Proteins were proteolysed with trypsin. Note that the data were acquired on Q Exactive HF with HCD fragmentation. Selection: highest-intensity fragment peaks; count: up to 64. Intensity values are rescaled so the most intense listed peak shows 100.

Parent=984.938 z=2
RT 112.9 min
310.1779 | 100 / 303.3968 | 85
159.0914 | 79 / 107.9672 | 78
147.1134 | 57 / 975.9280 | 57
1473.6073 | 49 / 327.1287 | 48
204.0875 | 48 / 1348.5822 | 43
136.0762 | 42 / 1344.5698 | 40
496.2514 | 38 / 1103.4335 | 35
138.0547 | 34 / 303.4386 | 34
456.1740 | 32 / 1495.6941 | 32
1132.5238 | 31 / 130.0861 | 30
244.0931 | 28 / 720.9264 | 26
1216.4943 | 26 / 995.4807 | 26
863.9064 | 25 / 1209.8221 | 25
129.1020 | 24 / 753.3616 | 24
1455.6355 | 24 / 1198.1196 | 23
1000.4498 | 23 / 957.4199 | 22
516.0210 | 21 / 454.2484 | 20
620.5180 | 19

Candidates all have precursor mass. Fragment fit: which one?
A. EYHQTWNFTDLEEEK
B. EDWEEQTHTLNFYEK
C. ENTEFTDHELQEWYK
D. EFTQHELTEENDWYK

Option C, ENTEFTDHELQEWYK. Per candidate, the matched b and y ions number 1 for A, 1 for B, 12 for C and 4 for D.

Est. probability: 99%
Peak annotations: {"y2": 310.1779, "imm(W)": 159.0914, "y1": 147.1134, "p-H2O^2": 975.9280, "b12": 1473.6073, "b3-H2O": 327.1287, "imm(Y)": 136.0762, "b11": 1344.5698, "y3": 496.2514, "b9": 1103.4335, "b4-H2O": 456.1740, "y11": 1495.6941, "y8": 1132.5238, "y1-NH3": 130.0861, "b2": 244.0931, "b10": 1216.4943, "y7": 995.4807, "y1-H2O": 129.1020, "y5": 753.3616}